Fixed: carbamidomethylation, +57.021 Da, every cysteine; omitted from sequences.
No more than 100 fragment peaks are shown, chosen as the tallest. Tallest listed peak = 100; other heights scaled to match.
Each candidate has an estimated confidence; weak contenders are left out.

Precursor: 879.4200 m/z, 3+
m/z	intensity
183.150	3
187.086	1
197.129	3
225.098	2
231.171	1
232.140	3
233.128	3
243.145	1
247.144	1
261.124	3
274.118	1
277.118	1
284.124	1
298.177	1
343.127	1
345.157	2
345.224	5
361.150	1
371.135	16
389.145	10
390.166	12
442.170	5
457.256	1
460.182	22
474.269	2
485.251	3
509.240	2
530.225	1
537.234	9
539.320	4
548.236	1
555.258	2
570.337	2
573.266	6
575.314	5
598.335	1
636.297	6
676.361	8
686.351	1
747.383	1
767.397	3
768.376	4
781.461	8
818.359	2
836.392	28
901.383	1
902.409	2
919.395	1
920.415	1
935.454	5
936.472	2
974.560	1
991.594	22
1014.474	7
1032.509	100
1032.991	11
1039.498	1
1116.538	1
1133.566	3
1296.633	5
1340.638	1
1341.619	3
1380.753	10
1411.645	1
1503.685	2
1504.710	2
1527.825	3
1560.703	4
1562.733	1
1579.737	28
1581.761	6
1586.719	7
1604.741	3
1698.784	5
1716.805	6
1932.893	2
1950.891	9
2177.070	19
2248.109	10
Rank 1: DSWAILFSHPADYTPVCTTELGR (0.99)
Formula: C118H174N30O37S
Monoisotopic mass: 2635.2377 Da
Mass error: +0.2 ppm
Share of listed intensity explained: 70%
From protein: Thioredoxin domain-containing protein (NEMVEDRAFT_v1g234225, A7RMT9)
Location: 28-50
Protein's organism: Nematostella vectensis
Observed mass: 2635.238 Da
Explained peaks: y_2 at 232.140, y_3 at 345.224, y_4 at 474.269, y_5 at 575.314, y_6 at 676.361, y_7 at 836.392, y_8 at 935.454, y_9 at 1032.509, y_10 at 1133.566, y_11 at 1296.633, y_12 at 1411.645, y_14 at 1579.737, y_15 at 1716.805, y_16 2+ at 902.409, y_17 at 1950.891, y_19 at 2177.070, y_20 at 2248.109, b_3 at 389.145, b_4 at 460.182, b_5 at 573.266, b_6 at 686.351, b_12 at 1340.638, b_13 at 1503.685, b_14 at 1604.741, y_10-NH3 at 1116.538, y_14-NH3 at 1562.733, y_15-H2O at 1698.784, y_17-H2O at 1932.893, b_3-H2O at 371.135, b_4-H2O at 442.170, b_5-H2O at 555.258, b_9-H2O at 1039.498, b_14-H2O at 1586.719, a_3 at 361.150, int PV at 197.129, int SH at 225.098, int SW at 274.118, int PAD at 284.124, int TPV at 298.177, int SWA at 345.157, int LFSH at 485.251, int PADYT at 548.236

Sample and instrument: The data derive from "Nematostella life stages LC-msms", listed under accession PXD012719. The sample was prepared from Nematostella vectensis. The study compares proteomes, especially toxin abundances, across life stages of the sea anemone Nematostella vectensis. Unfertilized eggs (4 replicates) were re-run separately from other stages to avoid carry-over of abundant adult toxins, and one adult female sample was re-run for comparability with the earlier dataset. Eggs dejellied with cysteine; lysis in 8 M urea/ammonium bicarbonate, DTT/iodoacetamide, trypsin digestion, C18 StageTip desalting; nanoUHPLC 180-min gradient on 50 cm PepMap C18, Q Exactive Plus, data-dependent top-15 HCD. The peptides result from digestion with trypsin. The software merged each recognised isotope cluster into one peak at charge 1.